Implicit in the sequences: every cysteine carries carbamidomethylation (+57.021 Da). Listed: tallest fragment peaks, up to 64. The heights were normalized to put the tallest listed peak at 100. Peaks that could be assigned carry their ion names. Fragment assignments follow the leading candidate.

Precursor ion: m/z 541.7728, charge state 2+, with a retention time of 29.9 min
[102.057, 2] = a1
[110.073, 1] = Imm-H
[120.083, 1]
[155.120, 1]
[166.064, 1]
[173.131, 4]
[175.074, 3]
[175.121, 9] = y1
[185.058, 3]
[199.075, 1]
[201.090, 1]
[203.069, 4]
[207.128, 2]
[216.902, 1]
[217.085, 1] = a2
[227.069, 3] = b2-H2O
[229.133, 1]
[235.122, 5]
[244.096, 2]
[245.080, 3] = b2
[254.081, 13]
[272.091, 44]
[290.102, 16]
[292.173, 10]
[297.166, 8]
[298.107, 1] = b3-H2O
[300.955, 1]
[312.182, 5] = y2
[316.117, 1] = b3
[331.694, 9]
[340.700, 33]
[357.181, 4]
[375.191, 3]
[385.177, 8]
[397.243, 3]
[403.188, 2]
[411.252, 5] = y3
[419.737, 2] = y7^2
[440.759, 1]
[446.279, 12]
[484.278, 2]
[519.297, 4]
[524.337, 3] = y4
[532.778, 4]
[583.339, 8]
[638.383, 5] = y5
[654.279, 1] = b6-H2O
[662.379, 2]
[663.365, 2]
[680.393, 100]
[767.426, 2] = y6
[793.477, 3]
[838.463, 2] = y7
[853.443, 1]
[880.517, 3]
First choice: EDAENLVHR
Reliability: highly likely, 90%
Alternatives: -
Chemical formula: C44H71N15O17
Monoisotopic mass: 1081.5152 Da
Intensity explained: 12%
Backbone bonds with an ion: 7 of 8
Apparently also in the isolation window: DSSIPHGTIR/2 at m/z 541.79, with 203.069 [b2]; 290.102 [b3]; 403.188 [b4]; 446.279 [y4]; 583.339 [y5]; 680.393 [y6]; 793.477 [y7]; 880.517 [y8]

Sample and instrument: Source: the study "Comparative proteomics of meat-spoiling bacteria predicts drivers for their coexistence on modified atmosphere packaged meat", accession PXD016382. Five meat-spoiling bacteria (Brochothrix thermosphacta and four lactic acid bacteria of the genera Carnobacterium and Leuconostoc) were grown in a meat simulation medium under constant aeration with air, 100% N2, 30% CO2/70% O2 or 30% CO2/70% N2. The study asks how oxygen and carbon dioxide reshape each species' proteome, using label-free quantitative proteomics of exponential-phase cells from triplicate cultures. Experimental condition: material: bacterial cells; medium: meat simulation medium; time: exponential growth phase. Enzymatic digestion was performed using trypsin. Acquired on Q Exactive HF-X with HCD.